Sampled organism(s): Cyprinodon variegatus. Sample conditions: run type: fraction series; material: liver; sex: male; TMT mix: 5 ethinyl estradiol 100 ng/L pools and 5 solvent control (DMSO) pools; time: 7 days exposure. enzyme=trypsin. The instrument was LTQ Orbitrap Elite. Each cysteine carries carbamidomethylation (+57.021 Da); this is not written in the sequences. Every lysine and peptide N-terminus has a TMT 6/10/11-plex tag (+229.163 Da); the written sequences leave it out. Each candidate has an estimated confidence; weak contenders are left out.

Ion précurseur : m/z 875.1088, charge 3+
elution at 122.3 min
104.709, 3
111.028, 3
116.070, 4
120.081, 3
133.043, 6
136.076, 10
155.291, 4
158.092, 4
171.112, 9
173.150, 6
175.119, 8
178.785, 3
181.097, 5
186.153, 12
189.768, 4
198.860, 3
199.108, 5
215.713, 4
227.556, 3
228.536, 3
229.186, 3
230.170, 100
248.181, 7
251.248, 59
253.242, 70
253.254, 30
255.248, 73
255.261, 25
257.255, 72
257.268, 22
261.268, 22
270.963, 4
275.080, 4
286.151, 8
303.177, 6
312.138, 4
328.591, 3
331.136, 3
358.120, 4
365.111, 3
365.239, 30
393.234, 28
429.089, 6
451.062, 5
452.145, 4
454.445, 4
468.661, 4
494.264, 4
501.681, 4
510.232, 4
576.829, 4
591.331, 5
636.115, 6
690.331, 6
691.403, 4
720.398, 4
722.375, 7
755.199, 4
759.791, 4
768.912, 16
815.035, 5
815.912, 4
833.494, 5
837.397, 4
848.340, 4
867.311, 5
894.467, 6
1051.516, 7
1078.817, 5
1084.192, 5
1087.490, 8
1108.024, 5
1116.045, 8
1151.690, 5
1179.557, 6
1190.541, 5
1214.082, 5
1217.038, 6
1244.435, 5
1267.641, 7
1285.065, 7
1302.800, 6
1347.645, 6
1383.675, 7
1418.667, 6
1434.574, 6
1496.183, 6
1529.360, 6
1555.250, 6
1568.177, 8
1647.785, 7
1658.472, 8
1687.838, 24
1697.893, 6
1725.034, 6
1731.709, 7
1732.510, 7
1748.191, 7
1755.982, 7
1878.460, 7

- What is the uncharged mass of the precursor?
  The value is 2622.305 Da, the product of (m/z − 1.00728) and 3.

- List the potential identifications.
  {"YPTMYSDKENVFNCIQR": "99%"}

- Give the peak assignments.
  230.170 is whole tag, 365.239 is a1, 393.234 is b1, 1687.838 is b10, 768.912 is y10++, 136.076 is immonium Y, 175.119 is y1, 1116.045 is y16++, 286.151 is y2-NH3, 1087.490 is b7, 722.375 is b4, 133.043 is immonium C(cam), 690.331 is y5, 1179.557 is y9, 303.177 is y2, 591.331 is b3, 837.397 is y6, 158.092 is y1-NH3, 120.081 is immonium F